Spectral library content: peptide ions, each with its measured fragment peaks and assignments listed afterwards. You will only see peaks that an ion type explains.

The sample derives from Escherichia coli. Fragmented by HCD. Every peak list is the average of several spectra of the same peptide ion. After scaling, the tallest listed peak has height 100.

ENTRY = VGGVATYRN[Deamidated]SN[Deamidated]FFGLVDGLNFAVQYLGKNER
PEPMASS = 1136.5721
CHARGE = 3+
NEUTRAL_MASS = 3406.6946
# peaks
285.193 [17] = a4+
304.163 [11] = y2+
313.187 [14] = b4+
334.178 [22] = internal YLG
418.205 [21] = y3+
603.323 [68] = y5+
716.408 [40] = y6+
719.877 [14] = y12++
720.381 [19] = y12++ iso1
736.850 [11] = b14++
804.438 [23] = b8+
804.926 [28] = y14++
805.431 [40] = y14++ iso1
862.444 [18] = y15++
879.470 [63] = y7+
900.434 [12] = b17++
919.465 [48] = b9+
985.499 [13] = b19++
990.506 [12] = y8-NH3+
1007.525 [100] = y8+
1106.597 [66] = y9+
1121.522 [62] = b11+
1177.635 [79] = y10+
1324.702 [48] = y11+
1438.743 [66] = y12+
1585.766 [27] = b15+
1608.848 [23] = y14+
1684.840 [26] = b16+
1723.882 [49] = y15+
1799.855 [33] = b17+
Estimated confidence: 99%